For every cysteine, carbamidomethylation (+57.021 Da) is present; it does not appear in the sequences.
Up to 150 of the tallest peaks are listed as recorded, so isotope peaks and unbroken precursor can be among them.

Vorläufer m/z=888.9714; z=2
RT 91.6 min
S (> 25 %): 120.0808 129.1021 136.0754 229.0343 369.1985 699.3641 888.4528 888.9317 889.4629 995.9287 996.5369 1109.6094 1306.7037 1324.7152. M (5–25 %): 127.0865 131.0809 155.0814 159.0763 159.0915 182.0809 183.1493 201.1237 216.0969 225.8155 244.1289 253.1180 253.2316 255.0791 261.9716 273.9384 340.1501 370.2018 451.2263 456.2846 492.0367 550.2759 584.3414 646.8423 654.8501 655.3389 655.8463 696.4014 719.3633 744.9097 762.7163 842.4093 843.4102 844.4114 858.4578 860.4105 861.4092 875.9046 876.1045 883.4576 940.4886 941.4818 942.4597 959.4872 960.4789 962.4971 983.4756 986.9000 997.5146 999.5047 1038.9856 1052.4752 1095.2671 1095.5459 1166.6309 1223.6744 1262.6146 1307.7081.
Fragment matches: 136.0754: immonium Y; 996.5369: b9; 1109.6094: b10; 699.3641: b6; 1306.7037: b13-H2O; 1324.7152: b13; 182.0809: y1; 883.4576: b8; 1166.6309: b11; 1307.7081: b13-H2O+i; 584.3414: b5; 1223.6744: b12; 340.1501: y3; 253.1180: y2; 216.0969: GGT internal; 456.2846: b4; 244.1289: b2
What it could be:
#1 KDLVQDPSLLGGTISAY - near certain
Molecular formula: C79H129N19O27
Calculated mass: 1775.9305 Da
Mass error: -1.3 ppm
Matched intensity: 30%
Bonds covered: 13 of 16
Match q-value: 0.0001
Protein's organism: Homo sapiens
Order not fixed by the main ion series: K1-D2, L3-V4, P7-S8

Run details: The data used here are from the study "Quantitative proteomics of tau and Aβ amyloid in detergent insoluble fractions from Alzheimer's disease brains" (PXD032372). organism=Homo sapiens. Sample conditions: material: frontal cortex; clinical group: Alzheimer's disease. The sample was digested using Lys-N. Which instrument and fragmentation? Orbitrap Eclipse and HCD.